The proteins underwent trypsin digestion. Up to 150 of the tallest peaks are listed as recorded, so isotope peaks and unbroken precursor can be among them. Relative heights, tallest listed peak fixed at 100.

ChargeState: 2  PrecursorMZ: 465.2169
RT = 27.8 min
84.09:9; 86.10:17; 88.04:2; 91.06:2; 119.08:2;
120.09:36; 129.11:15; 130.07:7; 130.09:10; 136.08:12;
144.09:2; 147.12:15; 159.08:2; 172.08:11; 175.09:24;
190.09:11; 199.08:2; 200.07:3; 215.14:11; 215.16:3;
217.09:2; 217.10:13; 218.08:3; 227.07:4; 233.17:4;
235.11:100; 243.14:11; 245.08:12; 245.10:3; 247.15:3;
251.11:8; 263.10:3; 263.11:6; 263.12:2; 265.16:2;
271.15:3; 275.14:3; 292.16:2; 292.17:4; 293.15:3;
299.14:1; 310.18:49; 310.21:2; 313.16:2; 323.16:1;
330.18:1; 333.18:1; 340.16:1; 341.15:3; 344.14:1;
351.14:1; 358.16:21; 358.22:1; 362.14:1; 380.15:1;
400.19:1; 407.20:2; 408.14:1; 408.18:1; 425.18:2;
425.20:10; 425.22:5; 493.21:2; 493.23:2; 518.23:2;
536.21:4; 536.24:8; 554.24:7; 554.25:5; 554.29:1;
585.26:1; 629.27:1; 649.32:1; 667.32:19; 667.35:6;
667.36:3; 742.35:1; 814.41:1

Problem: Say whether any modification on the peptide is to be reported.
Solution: Nope.

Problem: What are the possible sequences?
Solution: {"DFLEDYK": "99%"}

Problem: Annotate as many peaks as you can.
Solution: 235.11 a2, 310.18 y2, 358.16 int. LED, 667.32 y5, 147.12 y1, 129.11 y1-H2O, 243.14 int. LE, 215.14 int. LE-CO, 130.09 y1-NH3, 425.20 y3, 536.24 y4-H2O, 554.25 y4, 293.15 y2-NH3, 245.10 b2-H2O, 263.10 b2, 292.16 y2-H2O, 407.20 y3-H2O, 408.18 y3-NH3, 408.14 int. EDY, 814.41 y6, 649.32 y5-H2O